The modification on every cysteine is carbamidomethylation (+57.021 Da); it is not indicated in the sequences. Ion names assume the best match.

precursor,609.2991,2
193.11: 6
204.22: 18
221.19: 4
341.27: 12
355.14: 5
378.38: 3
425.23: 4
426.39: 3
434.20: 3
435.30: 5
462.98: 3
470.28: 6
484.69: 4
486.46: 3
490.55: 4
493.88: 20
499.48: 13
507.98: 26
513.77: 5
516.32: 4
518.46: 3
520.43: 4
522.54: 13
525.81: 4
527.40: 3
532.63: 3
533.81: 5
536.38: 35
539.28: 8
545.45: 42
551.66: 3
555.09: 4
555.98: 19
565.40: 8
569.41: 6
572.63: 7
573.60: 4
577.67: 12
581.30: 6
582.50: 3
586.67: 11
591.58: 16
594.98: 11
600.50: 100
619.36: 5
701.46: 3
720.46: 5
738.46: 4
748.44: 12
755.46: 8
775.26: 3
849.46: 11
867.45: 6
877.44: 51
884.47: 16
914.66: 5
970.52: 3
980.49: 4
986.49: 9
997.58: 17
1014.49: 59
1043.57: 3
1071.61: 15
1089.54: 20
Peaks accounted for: 204.22 [y2 +GK] | 341.27 [y3 +H] | 470.28 [y4 +E] | 755.46 [y6 +RE] | 378.38 [y6++] | 884.47 [y7 +E] | 997.58 [y8 +I] | 499.48 [y8++] | 221.19 [b2 +GY] | 619.36 [b5 +IER] | 748.44 [b6 +E] | 877.44 [b7 +E] | 1014.49 [b8 +H] | 507.98 [b8++] | 1071.61 [b9 +G] | 536.38 [b9++] | 581.30 [y5-H2O] | 738.46 [y6-NH3] | 867.45 [y7-NH3] | 980.49 [y8-NH3] | 193.11 [a2] | 435.30 [a4] | 720.46 [a6] | 849.46 [a7] | 1043.57 [a9] | 600.50 [prec-H2O++]
Assignment: GYIEREEHGK
Estimated confidence: confident
Also possible: none found
Molecular formula: C52H80N16O18
Theoretical neutral mass: 1216.5836 Da
Error: -0.0 ppm
Matched intensity: 61%
Bond coverage: 8 of 9
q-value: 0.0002
Measured neutral mass: 1216.584 Da
Residues the ladder does not order: G1-Y2

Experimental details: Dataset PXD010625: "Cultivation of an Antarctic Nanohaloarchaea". Experimental condition: run type: fraction series; organism: Candidatus Nanohaloarchaeum antarcticus with Halorubrum lacusprofundi (enrichment co-culture); material: cells (whole cell protein extract); extract: SDS-PAGE gel slice, in-gel trypsin digest; fraction: gel slice below 52 kDa. Digest: trypsin. The instrument was Orbitrap Fusion Lumos. Fragment masses are of low resolution, good to about 0.5 m/z.